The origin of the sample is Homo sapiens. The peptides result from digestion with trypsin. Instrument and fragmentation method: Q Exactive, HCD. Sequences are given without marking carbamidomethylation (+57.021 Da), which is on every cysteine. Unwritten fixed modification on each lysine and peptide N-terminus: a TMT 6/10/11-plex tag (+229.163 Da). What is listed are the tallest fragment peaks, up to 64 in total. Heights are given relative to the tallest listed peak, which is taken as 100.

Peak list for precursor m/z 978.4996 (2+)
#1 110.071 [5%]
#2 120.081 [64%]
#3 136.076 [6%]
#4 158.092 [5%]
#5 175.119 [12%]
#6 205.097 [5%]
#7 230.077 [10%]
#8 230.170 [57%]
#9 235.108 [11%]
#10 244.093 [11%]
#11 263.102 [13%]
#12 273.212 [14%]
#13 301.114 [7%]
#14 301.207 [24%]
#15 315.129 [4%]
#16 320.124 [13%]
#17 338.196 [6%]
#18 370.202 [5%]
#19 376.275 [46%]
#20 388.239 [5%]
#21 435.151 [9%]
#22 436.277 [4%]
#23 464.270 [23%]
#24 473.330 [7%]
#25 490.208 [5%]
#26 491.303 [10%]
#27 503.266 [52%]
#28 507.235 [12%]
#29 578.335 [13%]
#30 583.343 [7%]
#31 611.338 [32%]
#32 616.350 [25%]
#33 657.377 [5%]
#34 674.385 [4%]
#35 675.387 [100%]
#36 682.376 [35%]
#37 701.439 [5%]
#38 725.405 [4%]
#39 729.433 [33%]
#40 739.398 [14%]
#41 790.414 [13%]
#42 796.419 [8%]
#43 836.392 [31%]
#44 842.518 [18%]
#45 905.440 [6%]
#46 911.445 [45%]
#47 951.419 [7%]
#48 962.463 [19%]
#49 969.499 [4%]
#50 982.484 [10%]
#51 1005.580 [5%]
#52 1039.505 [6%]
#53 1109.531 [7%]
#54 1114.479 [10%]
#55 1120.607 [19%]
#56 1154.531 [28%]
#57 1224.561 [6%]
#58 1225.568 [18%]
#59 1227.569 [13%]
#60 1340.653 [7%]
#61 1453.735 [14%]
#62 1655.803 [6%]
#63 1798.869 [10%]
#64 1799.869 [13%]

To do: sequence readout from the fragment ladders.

Precursor m/z 978.4996, charge 2+, neutral mass 1954.985 Da.

Beginning at water plus a proton (19.018), read the y ions from the C-terminus:
y1 175.119: +156.101 = R
y? 507.235: +332.116 = an unassigned stretch
y? 836.392: +329.157 = an unassigned stretch
y? 951.419: +115.027 = D
y? 1114.479: +163.060 = Y
y? 1227.569: +113.090 = L/I
y? 1340.653: +113.084 = L/I
y? 1453.735: +113.082 = L/I
y? 1655.803: +202.068 = a gap consistent with A + M, or D + S
From the final y ion to the full peptide (MH+): 300.19 = A with the terminal +229.16

From the N-terminus, the b series, with one proton (1.007) as its origin:
b1 301.207: +300.200 = A with the terminal +229.16
b2 388.239: +87.032 = S
b3 503.266: +115.027 = D
b4 616.350: +113.084 = L/I
b5 729.433: +113.083 = L/I
b6 842.518: +113.085 = L/I
b7 1005.580: +163.062 = Y
b8 1120.607: +115.027 = D

What the steps support is ASDLLLYD{329.157}{332.116}R; they leave the rest open. L = Leu or Ile.

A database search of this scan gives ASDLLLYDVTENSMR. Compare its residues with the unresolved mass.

VTE weighs 329.159, for the gap of 329.157.
NSM weighs 332.115, for the gap of 332.116.
The whole peptide comes to 1954.987 Da, against 1954.985 measured.

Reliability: 99%
Ions assigned: 136.076 imm Y; 158.092 y_1-NH3; 175.119 y_1; 230.170 cleaved tag; 273.212 a_1; 301.207 b_1; 388.239 b_2; 490.208 y_4-NH3; 503.266 b_3; 507.235 y_4; 616.350 b_4; 701.439 a_5; 729.433 b_5; 836.392 y_7; 842.518 b_6; 951.419 y_8; 969.499 p-H2O(2+); 1005.580 b_7; 1114.479 y_9; 1120.607 b_8; 1227.569 y_10; 1340.653 y_11; 1453.735 y_12; 1655.803 y_14